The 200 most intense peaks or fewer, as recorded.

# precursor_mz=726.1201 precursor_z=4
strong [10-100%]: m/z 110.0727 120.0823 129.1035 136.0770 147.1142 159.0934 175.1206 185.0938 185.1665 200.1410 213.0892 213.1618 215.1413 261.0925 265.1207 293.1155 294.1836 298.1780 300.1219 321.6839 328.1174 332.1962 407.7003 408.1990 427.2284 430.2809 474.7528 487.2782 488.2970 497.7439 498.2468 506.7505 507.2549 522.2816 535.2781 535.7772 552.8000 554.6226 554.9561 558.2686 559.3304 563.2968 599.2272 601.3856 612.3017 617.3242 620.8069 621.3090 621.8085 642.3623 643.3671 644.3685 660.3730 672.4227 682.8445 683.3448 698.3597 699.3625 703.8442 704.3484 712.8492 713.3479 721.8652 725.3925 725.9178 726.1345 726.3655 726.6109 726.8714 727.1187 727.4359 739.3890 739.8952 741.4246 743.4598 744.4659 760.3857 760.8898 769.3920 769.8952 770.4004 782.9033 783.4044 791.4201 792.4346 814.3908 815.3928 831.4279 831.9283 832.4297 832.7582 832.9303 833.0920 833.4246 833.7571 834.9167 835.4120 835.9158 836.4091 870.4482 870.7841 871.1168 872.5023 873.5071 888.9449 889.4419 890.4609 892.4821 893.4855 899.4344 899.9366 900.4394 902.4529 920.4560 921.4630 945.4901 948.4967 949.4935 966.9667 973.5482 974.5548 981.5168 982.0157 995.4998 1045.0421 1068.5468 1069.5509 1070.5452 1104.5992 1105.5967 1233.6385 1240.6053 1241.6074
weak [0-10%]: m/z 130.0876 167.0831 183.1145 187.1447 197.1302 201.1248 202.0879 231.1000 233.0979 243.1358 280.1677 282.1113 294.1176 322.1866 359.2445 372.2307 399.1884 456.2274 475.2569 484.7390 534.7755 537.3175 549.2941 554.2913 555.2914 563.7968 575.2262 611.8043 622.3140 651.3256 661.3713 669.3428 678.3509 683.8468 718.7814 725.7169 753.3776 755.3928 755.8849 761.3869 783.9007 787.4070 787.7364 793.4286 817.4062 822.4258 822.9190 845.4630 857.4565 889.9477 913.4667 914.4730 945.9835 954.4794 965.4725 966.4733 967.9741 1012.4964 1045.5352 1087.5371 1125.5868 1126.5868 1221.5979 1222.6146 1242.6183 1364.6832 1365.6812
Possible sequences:
* YEIHRDPTLDPSLMEMTEAALRLLS [fairly high]
Modified residues: none
Monoisotopic mass: 2900.4412 Da
Species: Homo sapiens
Measured neutral mass: 2900.451 Da
Order taken from the database: I3-D6, T17-S25
Fragment assignments: 110.07 immonium H | 136.08 immonium Y | 167.08 int(PS-H2O) | 185.09 int(PS) | 187.14 int(TL-CO) | 197.13 int(TL-H2O) | 201.12 y2-H2O | 213.09 int(DP) | 215.14 int(TL) | 231.10 int(TE) | 233.10 int(MT) | 243.14 int(EI) | 261.09 int(ME) | 265.12 a2 | 280.17 int(PSL-H2O) | 282.11 int(DPS-H2O) | 293.12 b2 | 294.12 b2 iso1 | 298.18 int(PSL) | 300.12 int(DPS) | 399.19 b6-NH3++ | 407.70 b6++ | 408.20 b6++ iso1 | 456.23 b7++ | 487.28 y9++ | 497.74 b8-H2O++ | 498.25 b8-H2O++ iso1 | 506.75 b8++ | 507.25 b8++ iso1 | 522.28 int(IHRD) | 552.80 y10++ | 554.29 b9-H2O++ | 563.30 b9++ | 563.80 b9++ iso1 | 611.80 b10-H2O++ | 612.30 b10-NH3++ | 617.32 y11++ | 620.81 b10++ | 621.31 b10++ iso1 | 621.81 b10++ iso2 | 622.31 b10++ iso3 | 669.34 b11++ | 682.84 y12++ | 683.34 y12++ iso1 | 683.85 y12++ iso2 | 703.84 b12-H2O++ | 704.35 b12-H2O++ iso1 | 712.85 b12++ | 713.35 b12++ iso1 | 721.87 precursor-NH3++++ | 739.39 y13++ | 739.90 y13++ iso1 | 760.39 b13-H2O++ | 760.89 b13-H2O++ iso1 | 761.39 b13-H2O++ iso2 | 769.39 b13++ | 769.90 b13++ iso1 | 770.40 b13++ iso2 | 782.90 y14++ | 783.40 y14++ iso1 | 783.90 y14++ iso2 | 814.39 b6 | 815.39 b6 iso1 | 822.43 y15-H2O++ | 831.43 y15++ | 831.93 y15++ iso1 | 832.43 y15++ iso2 | 832.93 y15++ iso3 | 834.92 b14++ | 835.41 b14++ iso1 | 835.92 b14++ iso2 | 870.45 y23+++ | 870.78 y23+++ iso1 | 871.12 y23+++ iso2 | 888.94 y16++ | 889.44 y16++ iso1 | 889.95 y16++ iso2 | 899.43 b15++ | 899.94 b15++ iso1 | 900.44 b15++ iso2 | 913.47 y24+++ | 945.49 y17++ | 945.98 y17++ iso1 | 1012.50 b8 | 1104.60 y10 | 1105.60 y10 iso1 | 1125.59 b9 | 1126.59 b9 iso1 | 1222.61 b10-H2O | 1233.64 y11 | 1240.61 b10 | 1241.61 b10 iso1 | 1242.62 b10 iso2 | 1364.68 y12 | 1365.68 y12 iso1

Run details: The biological material was derived from Homo sapiens. MS/MS fragmentation: HCD.